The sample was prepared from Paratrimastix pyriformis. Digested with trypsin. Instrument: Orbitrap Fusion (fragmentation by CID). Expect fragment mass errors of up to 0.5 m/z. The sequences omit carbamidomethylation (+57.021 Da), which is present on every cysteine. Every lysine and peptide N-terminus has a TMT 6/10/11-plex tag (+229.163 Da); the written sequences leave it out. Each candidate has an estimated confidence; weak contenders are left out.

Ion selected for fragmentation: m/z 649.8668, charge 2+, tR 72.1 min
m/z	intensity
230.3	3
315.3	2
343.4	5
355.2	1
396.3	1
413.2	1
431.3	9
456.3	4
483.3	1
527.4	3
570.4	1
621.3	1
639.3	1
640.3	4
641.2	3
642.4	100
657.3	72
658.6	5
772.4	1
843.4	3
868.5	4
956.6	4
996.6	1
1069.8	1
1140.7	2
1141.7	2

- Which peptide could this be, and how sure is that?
  LIADPEQQR (0.99)

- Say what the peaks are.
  [(315.3, "a(1)"), (343.4, "b(1)"), (413.2, "y(3)-H2O"), (431.3, "y(3)"), (456.3, "b(2)"), (527.4, "b(3)"), (639.3, "y(5)-H2O"), (640.3, "y(5)-NH3"), (642.4, "b(4)"), (657.3, "y(5)"), (843.4, "y(7)"), (868.5, "b(6)"), (956.6, "y(8)"), (996.6, "b(7)")]

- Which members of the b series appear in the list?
  b1, b2, b3, b4, b6 and b7.